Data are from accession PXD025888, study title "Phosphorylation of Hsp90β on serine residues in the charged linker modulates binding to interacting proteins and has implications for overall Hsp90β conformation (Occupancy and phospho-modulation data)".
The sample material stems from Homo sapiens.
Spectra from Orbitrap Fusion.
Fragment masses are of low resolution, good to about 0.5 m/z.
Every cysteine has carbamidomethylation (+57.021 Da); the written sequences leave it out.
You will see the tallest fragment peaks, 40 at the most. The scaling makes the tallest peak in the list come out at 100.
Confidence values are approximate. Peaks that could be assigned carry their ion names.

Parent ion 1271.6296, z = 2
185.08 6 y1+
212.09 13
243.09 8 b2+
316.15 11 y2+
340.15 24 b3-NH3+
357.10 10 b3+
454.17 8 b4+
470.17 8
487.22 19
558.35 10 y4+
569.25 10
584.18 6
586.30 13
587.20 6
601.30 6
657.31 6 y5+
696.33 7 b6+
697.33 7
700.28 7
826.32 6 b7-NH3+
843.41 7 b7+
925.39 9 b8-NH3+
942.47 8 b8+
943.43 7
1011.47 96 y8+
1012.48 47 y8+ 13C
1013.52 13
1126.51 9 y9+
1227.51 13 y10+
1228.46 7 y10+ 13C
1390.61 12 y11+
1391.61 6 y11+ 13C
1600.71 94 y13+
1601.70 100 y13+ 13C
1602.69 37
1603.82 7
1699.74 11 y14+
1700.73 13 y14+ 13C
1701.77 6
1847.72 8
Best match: IENPNQFVPLYTDPQEVLEMR[+10.0083] (very high)
Calculated mass: 2541.2449 Da
Bonds covered: 14 of 20
Taxon: Homo sapiens
Measured neutral mass: 2541.245 Da